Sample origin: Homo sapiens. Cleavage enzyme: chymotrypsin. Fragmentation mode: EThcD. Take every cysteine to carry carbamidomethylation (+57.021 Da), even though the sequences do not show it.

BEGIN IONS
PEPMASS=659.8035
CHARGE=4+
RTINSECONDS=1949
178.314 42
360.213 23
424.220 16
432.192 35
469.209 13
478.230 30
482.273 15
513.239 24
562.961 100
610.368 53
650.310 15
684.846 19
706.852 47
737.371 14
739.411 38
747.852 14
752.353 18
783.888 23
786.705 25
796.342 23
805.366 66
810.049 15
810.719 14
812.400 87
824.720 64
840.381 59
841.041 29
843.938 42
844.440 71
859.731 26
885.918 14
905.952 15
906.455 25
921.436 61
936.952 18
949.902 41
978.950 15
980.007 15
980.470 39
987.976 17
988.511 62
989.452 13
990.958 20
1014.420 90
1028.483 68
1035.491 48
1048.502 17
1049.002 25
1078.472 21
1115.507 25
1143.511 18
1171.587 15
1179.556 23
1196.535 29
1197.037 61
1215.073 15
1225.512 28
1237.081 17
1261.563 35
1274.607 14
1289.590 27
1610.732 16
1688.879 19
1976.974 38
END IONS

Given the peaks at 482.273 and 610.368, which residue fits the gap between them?
The residue mass of lysine (K) is 128.095, which matches the gap of 128.095.

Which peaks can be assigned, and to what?
424.220 -> y3, 796.342 -> z6, 1014.420 -> z8, 1225.512 -> z11, 747.852 -> z13++, 805.366 -> z14++, 949.902 -> z16++, 1078.472 -> z18++, 1196.535 -> z20++, 841.041 -> z21+++, 482.273 -> c4, 610.368 -> c5, 739.411 -> c6, 1028.483 -> c8, 1143.511 -> c9, 650.310 -> c10++, 706.852 -> c11++, 783.888 -> c13++, 812.400 -> c14++, 885.918 -> c15++, 921.436 -> c16++, 978.950 -> c17++, 1035.491 -> c18++, 1115.507 -> c19++, 1179.556 -> c20++, 786.705 -> c20+++, 824.720 -> c21+++, 1610.732 -> z14+H, 1197.037 -> z20++ M+1

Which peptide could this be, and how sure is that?
#1 VEHVKEECDRLGPGM[+15.9949]ADICKNY (99%)